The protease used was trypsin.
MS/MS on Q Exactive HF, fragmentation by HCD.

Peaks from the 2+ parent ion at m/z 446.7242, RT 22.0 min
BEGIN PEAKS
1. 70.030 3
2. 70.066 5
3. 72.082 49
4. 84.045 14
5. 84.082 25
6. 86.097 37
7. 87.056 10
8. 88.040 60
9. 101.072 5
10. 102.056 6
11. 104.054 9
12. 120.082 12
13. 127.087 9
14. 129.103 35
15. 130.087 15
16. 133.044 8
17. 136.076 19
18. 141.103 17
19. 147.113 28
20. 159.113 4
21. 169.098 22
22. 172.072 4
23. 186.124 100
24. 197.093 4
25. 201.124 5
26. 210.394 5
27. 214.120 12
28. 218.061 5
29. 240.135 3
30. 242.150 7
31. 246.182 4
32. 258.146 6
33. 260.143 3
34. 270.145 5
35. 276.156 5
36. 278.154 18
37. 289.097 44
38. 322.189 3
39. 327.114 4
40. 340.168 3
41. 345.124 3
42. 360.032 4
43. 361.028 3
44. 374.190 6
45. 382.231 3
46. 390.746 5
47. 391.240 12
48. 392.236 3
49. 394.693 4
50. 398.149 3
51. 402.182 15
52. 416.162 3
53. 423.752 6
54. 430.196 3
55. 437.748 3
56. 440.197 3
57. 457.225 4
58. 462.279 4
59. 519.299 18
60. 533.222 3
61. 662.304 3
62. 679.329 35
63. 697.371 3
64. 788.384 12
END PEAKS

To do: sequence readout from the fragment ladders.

Neutral mass 891.434 Da (precursor m/z 446.7242, 2+).

Stepping through the y ions from the C-terminus, beginning from water plus a proton (19.018):
y1 147.113: +128.095 = K
y2 278.154: +131.041 = M
y3 391.240: +113.086 = L/I
y4 462.279: +71.039 = A
y5 519.299: +57.020 = G
y6 679.329: +160.030 = C(+57.02)
Subtracting the last y ion from MH+: 213.11 = possibly G + R, or N + V

What the steps support is {213.11}C(+57.02)GALMK; they leave the rest open. Each L may be isoleucine.

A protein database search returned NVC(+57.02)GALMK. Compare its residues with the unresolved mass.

NV accounts for the 213.11 gap (calc. 213.111).
Peptide mass: 891.431 Da (calculated).

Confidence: 0.99
Matched peaks:
- y1, 147.113
- y2, 278.154
- y3, 391.240
- y4, 462.279
- y5, 519.299
- y6, 679.329
- y6++, 340.168
- b2, 214.120
- y1-H2O, 129.103
- y1-NH3, 130.087
- y2-H2O, 260.143
- y6-NH3, 662.304
- b2-NH3, 197.093
- a1, 87.056
- a2, 186.124
- int(C(+57.02)G), 218.061
- int(GAL), 242.150
- int(C(+57.02)GA), 289.097
- int(C(+57.02)GAL), 402.182
- Imm-V, 72.082
- Imm-K-NH3, 84.082
- Imm-L/I, 86.097
- Imm-M, 104.054
- Imm-C(cam), 133.044